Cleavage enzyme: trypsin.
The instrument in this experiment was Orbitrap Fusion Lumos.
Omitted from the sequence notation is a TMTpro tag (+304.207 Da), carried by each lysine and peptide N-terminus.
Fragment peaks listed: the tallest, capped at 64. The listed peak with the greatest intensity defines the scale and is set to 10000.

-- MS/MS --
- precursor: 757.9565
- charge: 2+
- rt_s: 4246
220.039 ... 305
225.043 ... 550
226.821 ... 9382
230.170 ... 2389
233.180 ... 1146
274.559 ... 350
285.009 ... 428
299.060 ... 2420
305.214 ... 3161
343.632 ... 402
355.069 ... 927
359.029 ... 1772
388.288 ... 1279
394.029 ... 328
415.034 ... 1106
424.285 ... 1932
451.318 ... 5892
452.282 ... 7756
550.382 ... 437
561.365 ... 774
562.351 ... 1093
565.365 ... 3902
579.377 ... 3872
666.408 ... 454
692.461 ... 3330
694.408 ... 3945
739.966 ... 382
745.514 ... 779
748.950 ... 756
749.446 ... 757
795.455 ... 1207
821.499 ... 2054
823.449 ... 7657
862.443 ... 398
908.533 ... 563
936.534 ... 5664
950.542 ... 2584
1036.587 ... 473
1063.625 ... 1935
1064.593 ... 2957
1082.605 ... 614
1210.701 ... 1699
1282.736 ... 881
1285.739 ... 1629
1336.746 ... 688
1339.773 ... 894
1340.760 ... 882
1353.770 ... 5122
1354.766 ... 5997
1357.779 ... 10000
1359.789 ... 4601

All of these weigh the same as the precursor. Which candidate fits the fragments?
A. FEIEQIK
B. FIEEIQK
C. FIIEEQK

B

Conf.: fairly confident, 95%
Peak labels:
ion	m/z
b1	452.282
b4	823.449
y1	451.318
b5	936.534
b3	694.408
b2	565.365
y2	579.377
y3	692.461
tag ion	305.214
b6	1064.593
y5	950.542
y4	821.499
y6	1063.625
a1	424.285
a4	795.455
y2-17	562.351
y2-18	561.365
p-17^2+	749.446
p-18^2+	748.950
a5	908.533
a3	666.408